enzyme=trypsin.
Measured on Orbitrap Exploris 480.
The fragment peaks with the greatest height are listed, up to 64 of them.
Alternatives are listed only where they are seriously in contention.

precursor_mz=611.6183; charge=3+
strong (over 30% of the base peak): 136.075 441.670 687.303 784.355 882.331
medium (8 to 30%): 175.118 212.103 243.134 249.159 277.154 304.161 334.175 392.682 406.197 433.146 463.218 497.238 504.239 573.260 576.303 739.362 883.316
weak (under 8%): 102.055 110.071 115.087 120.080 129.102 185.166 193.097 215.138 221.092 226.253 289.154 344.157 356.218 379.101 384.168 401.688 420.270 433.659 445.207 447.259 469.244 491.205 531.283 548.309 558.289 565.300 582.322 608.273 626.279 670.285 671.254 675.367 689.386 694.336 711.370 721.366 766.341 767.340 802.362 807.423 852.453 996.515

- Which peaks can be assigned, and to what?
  {"y1 +R": 175.118, "y2 +E": 304.161, "y4 +AE": 504.239, "y7 +PNS(+79.97)": 882.331, "y7^2+": 441.670, "y8^2+ +V": 491.205, "b2 +YL": 277.154, "b3 +G": 334.175, "b4 +Y": 497.238, "b6 +LE": 739.362, "b7 +I": 852.453, "y5-H3PO4": 573.260, "y6-H3PO4": 687.303, "y6-H3PO4^2+": 344.157, "y7-H3PO4": 784.355, "y7-H3PO4^2+": 392.682, "y9-H3PO4": 996.515, "a2": 249.159, "a4": 469.244, "a6": 711.370, "int. GY-CO": 193.097, "int. PN": 212.103, "int. LE-CO": 215.138, "int. GY": 221.092, "int. LE": 243.134, "int. LEI": 356.218, "int. PNS(+79.97)": 379.101, "int. YLE": 406.197, "int. LGYL": 447.259, "int. GYLE": 463.218, "Imm-E": 102.055, "Imm-Y": 136.075}

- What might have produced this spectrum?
  YLGYLEIVPNS(+79.97)AEER
Confidence: near certain, 98%

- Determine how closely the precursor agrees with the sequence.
  A theoretical m/z of 611.6204 puts the error at -3.4 ppm.

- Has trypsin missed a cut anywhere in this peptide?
  Missed cleavages: none.

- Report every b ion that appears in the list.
  b2, b3, b4, b6 and b7.